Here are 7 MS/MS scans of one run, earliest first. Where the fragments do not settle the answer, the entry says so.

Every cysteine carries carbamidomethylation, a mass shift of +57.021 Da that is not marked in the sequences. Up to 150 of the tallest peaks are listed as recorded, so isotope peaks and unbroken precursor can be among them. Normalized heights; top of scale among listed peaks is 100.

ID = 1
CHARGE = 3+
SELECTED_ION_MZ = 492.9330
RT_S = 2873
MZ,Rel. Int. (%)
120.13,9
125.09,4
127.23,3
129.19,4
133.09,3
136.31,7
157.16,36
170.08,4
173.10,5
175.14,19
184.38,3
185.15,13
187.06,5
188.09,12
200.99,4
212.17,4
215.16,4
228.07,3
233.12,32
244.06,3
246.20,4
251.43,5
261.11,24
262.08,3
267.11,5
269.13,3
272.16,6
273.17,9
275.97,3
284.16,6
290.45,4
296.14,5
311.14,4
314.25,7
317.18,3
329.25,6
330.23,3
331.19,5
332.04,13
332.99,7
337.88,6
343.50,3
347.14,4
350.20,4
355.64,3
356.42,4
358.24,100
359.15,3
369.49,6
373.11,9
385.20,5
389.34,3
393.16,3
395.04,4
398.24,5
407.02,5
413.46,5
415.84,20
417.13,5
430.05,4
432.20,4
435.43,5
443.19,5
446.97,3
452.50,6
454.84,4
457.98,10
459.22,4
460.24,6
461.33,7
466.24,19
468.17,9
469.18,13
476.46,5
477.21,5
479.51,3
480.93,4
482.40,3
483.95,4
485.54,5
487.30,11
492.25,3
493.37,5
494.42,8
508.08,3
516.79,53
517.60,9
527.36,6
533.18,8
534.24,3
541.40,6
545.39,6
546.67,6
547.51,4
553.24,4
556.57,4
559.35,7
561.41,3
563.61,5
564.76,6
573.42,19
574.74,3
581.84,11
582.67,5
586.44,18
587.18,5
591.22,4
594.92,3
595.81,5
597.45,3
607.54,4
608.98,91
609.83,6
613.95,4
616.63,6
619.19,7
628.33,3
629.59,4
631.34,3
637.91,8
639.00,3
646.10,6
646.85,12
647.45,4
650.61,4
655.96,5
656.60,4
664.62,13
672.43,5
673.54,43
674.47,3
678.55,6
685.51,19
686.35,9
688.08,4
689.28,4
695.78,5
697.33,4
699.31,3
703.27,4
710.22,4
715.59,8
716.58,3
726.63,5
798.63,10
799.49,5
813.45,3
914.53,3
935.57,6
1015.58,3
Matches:
#1 MEAITTN[Deamidated]GITLRR (99%)
Mods: deamidation on N7
Bonds covered: 10 of 12
Species: Methylorubrum extorquens
Observed mass: 1475.777 Da
What each peak is:
mz,ion
157.16,y1-H2O
175.14,y1
233.12,a2
261.11,b2
273.17,y4++
331.19,y2
332.04,b3
358.24,y6++
415.84,y7++
466.24,y8++
487.30,parent-H2O+++
516.79,y9++
545.39,y4
573.42,y10++
608.98,y11++
673.54,y12++
715.59,y6
716.58,y6 isotope

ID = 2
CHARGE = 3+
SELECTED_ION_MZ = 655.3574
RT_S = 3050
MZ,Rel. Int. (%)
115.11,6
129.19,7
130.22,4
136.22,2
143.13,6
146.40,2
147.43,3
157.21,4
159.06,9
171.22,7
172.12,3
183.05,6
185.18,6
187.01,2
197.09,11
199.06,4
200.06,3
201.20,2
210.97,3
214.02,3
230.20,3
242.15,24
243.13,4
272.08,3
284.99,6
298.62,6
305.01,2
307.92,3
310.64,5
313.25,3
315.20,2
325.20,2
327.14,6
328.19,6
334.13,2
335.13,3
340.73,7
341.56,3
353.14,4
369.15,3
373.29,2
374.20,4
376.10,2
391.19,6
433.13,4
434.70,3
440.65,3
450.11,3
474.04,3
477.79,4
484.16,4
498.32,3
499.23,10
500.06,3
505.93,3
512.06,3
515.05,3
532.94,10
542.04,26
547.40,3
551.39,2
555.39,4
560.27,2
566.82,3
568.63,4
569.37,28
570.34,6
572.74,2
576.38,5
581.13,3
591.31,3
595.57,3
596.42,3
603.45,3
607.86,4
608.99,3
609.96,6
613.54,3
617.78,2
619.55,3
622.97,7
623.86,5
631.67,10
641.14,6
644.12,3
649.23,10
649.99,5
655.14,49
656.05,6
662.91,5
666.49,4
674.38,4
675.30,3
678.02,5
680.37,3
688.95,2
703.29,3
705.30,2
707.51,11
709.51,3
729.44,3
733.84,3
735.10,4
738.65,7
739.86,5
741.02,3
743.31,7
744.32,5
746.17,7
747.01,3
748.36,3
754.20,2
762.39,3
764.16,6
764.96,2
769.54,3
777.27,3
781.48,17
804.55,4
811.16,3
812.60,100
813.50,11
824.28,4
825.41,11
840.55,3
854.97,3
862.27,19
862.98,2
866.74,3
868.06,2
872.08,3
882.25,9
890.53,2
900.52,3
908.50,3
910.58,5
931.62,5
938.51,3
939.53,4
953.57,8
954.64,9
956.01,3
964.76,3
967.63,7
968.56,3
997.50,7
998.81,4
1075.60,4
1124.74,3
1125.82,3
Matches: no reliable match
Observed mass: 1963.050 Da

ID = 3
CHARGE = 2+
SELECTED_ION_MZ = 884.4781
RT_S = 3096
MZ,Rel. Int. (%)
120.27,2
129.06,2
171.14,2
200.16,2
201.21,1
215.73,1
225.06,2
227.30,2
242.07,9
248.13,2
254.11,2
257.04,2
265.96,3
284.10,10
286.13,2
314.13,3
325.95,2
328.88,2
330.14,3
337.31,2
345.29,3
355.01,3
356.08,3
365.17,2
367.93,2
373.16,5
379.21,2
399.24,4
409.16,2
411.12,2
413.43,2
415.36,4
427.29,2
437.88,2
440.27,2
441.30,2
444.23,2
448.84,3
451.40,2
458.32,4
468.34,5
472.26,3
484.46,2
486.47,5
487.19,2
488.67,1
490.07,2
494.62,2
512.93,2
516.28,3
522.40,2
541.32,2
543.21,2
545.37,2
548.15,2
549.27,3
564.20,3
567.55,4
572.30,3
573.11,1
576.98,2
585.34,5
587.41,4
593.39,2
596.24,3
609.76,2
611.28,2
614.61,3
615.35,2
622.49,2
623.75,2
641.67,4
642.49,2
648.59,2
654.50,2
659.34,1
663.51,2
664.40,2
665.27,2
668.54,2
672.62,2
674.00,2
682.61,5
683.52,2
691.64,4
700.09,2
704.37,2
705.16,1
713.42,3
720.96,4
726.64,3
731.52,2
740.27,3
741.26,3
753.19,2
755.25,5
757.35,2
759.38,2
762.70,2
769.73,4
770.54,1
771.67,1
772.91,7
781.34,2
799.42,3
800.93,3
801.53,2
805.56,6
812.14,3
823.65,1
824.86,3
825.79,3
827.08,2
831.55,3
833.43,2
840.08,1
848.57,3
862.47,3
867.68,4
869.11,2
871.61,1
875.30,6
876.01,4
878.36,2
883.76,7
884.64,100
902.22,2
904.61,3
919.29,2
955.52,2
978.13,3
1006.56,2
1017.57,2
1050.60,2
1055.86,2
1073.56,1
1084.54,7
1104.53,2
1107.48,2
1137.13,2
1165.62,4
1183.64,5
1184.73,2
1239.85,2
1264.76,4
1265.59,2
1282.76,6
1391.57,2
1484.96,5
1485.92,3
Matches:
#1 ASTLIVVDDIKVDN[Deamidated]HK (99%)
Mods: deamidation on N14
Bonds covered: 10 of 15
Species: Methylorubrum extorquens
Observed mass: 1766.942 Da
What each peak is:
mz,ion
129.06,y1-H2O
242.07,b3-H2O
284.10,y2
345.29,a4
373.16,b4
399.24,y3
468.34,b5-H2O
486.47,b5
585.34,b6
741.26,y6
755.25,y13++
799.42,b8
805.56,y14++
875.30,parent-H2O++
1084.54,y9
1183.64,y10
1184.73,y10 isotope
1282.76,y11
1484.96,b14
1485.92,b14 isotope

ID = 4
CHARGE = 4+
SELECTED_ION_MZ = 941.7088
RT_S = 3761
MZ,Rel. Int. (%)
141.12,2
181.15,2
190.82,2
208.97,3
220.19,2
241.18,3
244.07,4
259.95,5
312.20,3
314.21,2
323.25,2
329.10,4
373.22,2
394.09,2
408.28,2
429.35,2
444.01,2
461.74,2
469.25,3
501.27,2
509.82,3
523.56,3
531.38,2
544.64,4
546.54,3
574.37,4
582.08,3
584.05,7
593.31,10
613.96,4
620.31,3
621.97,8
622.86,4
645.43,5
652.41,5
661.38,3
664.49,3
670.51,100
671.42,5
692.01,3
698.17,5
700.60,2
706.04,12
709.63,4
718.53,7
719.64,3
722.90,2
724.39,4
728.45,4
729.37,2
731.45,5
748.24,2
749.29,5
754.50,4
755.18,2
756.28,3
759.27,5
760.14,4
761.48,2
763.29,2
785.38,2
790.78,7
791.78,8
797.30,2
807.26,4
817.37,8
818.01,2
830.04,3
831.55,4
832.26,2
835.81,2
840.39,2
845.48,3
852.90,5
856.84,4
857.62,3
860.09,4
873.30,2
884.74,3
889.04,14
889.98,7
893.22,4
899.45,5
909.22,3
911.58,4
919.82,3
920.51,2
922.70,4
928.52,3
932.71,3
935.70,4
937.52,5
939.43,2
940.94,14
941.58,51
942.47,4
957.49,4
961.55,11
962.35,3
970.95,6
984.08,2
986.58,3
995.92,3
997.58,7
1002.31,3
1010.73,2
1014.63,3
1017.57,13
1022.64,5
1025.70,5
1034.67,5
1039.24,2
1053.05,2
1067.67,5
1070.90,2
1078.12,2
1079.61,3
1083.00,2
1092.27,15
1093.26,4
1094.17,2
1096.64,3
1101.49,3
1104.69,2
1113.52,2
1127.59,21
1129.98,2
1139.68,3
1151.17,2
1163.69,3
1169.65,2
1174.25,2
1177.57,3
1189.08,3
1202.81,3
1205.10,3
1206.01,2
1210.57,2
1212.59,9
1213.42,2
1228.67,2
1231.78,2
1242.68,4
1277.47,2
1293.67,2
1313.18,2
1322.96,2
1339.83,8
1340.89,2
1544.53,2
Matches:
#1 VITHENRPATSDNPEDYQDAVAPPGAPFQALATNR picked at isotope +1 (90%)
Mods: none
Bonds covered: 10 of 34
Observed mass: 3762.806 Da (M+1 peak)
What each peak is:
mz,ion
314.21,b3
574.37,y5
621.97,y12++
645.43,y6
670.51,y13++
706.04,y14++
889.04,b16++
920.51,y8
961.55,b17-H2O++
1017.57,y9
1092.27,b19++
1127.59,b20++ or y11-H2O
1212.59,b22++ or y23-H2O++
1242.68,y12
1339.83,y13
1340.89,y13 isotope

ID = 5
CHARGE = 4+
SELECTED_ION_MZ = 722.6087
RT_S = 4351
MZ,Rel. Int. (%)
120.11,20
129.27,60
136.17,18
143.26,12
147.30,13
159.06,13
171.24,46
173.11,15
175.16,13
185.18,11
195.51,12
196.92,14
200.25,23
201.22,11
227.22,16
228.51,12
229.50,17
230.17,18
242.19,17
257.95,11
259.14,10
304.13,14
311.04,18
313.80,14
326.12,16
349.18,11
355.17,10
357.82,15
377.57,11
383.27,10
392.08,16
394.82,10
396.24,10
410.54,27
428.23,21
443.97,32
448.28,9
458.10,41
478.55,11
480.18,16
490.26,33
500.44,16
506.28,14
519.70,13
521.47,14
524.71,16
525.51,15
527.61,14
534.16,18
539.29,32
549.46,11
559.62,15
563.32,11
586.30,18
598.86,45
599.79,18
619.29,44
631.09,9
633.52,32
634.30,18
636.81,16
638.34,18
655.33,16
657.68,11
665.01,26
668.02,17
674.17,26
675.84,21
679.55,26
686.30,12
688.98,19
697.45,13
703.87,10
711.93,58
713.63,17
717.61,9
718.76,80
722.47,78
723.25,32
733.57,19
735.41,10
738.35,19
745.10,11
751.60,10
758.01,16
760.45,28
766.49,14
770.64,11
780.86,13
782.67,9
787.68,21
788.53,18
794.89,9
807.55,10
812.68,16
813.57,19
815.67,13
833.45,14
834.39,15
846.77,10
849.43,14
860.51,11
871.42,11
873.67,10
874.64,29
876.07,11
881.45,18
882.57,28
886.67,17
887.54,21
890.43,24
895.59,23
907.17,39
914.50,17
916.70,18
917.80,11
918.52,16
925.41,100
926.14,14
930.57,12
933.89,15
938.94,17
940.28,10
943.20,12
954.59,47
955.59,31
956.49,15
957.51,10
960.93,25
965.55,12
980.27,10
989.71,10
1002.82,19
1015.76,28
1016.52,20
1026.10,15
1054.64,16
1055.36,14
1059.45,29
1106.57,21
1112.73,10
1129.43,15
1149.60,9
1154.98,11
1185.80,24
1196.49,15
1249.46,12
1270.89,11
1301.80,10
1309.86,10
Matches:
#1 LGAFDYLAKPADADEIHGTLMAQPGER picked at isotope +1 (99%)
Mods: none
Bonds covered: 12 of 26
Observed mass: 2886.406 Da (M+1 peak)
What each peak is:
mz,ion
120.11,immonium F
136.17,immonium Y
171.24,b2
175.16,y1
242.19,b3
304.13,y2
458.10,y4
490.26,b9++
539.29,b10++
586.30,y5
598.86,y11++
914.50,b17++
925.41,y26+++
943.20,b18++
954.59,y18++
1059.45,y10
1196.49,y11

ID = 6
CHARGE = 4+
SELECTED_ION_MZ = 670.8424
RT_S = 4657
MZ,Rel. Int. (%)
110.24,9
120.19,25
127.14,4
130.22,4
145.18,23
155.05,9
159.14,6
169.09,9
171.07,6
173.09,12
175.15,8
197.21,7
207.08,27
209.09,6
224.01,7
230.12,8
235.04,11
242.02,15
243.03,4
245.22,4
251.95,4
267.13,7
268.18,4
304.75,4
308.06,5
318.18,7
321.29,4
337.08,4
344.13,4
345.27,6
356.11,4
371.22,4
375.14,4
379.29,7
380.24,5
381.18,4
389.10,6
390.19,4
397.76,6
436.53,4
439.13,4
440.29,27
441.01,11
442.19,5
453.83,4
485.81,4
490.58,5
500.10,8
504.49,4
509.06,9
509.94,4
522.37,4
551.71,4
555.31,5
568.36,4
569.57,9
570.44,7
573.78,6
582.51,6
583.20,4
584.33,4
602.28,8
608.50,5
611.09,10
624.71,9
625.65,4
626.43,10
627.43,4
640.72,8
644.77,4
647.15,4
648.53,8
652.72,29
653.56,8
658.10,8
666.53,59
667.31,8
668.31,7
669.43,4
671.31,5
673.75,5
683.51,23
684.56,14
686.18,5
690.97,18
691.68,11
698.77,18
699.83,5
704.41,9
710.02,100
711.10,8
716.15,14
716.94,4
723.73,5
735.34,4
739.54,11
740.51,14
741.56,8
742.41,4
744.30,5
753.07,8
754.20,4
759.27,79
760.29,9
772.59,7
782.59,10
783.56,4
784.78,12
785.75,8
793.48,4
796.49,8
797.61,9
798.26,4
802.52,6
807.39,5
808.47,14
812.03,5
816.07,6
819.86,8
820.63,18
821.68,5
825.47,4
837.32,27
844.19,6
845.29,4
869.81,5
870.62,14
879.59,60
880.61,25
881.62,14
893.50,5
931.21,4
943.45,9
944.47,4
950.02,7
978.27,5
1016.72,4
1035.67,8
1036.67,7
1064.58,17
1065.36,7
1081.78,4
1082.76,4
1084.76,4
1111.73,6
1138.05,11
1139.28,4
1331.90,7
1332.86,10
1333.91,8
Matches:
#1 ATSFFGN[Deamidated]GCVAHVPFAHPVGPLLQR (65%)
Observed mass: 2679.340 Da
What each peak is:
mz,ion
110.24,immonium H
120.19,immonium F
145.18,a2
155.05,b2-H2O
173.09,b2
175.15,y1
440.29,y8++
509.06,y9++
626.43,y5
627.43,y5 isotope
652.72,y18+++
683.51,y6
684.56,y6 isotope
690.97,y19+++
710.02,y20+++
716.15,y13++
782.59,y7
784.78,y14++
797.61,b15++
819.86,y15++
870.62,y24+++
879.59,y8
880.61,y8 isotope
943.45,b9
944.47,b9 isotope
1016.72,y9
1035.67,y19++
1138.05,y21++
1331.90,y12

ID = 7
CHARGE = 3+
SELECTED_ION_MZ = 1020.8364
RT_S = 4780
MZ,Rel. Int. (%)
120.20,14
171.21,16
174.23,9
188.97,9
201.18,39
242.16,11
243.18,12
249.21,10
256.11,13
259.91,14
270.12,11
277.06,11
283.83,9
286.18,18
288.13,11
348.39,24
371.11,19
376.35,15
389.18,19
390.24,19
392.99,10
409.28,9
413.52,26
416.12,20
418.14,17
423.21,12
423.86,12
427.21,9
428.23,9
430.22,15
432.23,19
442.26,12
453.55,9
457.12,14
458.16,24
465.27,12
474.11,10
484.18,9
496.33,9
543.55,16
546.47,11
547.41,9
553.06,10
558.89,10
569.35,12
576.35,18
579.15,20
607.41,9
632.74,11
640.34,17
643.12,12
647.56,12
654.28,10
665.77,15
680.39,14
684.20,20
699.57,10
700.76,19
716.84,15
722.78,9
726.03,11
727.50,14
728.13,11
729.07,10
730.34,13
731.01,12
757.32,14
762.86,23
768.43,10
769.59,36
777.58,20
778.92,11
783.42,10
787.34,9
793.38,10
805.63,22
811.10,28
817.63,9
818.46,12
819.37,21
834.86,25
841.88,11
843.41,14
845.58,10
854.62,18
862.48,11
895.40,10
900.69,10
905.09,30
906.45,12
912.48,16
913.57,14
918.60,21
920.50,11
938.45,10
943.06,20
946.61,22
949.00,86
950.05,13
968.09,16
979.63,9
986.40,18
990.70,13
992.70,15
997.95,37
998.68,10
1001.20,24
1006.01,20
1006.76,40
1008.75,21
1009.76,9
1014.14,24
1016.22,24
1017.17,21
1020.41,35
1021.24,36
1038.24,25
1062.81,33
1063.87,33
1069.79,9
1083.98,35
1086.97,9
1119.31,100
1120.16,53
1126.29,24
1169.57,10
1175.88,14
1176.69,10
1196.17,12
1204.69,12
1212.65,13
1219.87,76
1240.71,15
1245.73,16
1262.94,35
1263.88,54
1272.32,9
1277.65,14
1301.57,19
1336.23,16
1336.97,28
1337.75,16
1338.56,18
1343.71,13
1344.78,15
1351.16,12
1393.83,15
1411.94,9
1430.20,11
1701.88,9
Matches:
#1 TSAEFSSLLLDSGDVGNYN[Deamidated]SGAVETTLRR (45%)
#2 TSAEFSSLLLDSGDVGN[Deamidated]YNSGAVETTLRR (25%)
#3 TSAEFSSLLLDSGDVGNYNSGAVETTLRR picked at isotope +1 (5%)
Observed mass: 3059.487 Da
What each peak is for the first candidate:
mz,ion
120.20,immonium F
188.97,b2
242.16,b3-H2O
371.11,b4-H2O
389.18,b4
769.59,y14++
819.37,y15++
905.09,y17++
949.00,y18++
986.40,b19++
1006.76,y19++
1062.81,y20++
1119.31,y21++
1204.69,y11
1219.87,y23++
1262.94,y24++
1336.97,y25++

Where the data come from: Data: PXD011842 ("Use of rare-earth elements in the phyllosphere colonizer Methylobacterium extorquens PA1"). Sample species: Methylorubrum extorquens PA1. The sample: strain: PA1; material: bacterial cells. Cleavage enzyme: trypsin. Fragmentation by HCD; spectra measured on Orbitrap Fusion. Fragment m/z values are accurate only to about 0.5.